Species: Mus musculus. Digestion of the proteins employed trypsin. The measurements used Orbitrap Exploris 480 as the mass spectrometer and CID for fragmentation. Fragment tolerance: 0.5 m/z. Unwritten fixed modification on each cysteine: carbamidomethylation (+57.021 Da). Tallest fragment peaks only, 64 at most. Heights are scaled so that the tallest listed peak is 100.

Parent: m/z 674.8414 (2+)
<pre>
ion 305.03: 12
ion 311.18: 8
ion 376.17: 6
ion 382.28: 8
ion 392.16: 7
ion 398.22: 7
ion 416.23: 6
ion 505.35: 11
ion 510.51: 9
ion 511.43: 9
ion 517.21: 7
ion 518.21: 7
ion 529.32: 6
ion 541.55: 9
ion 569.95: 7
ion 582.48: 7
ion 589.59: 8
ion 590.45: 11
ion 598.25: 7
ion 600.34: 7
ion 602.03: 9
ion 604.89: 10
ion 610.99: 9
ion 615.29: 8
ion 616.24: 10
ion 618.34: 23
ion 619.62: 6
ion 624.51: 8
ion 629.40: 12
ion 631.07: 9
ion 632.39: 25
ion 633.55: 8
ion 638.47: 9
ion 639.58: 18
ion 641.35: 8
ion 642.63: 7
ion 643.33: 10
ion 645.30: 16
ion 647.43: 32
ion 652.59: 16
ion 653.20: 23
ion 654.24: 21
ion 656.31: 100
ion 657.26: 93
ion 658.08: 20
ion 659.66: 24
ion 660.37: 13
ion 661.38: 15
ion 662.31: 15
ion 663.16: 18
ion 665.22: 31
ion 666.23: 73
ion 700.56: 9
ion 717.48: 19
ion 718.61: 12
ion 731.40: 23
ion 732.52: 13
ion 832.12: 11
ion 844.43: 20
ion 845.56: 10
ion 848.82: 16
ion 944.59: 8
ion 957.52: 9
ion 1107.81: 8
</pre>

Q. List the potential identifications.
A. FDEILVNAADNK (99%)

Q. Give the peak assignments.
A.
| m/z | ion |
|---|---|
| 376.17 | y3 |
| 392.16 | b3 |
| 505.35 | b4 |
| 518.21 | y5 |
| 590.45 | a5 |
| 600.34 | b5-H2O |
| 615.29 | y6-NH3 |
| 618.34 | b5 |
| 632.39 | y6 |
| 633.55 | y6+i |
| 666.23 | parent-H2O^2 |
| 717.48 | b6 |
| 731.40 | y7 |
| 732.52 | y7+i |
| 844.43 | y8 |
| 845.56 | y8+i |
| 957.52 | y9 |

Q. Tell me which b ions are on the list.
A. b3, b4, b5 and b6.

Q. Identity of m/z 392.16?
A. The ion b3 accounts for m/z 392.16: the first 3 residues (FDE), charge 1+.

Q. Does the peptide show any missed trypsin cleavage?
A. No site was missed.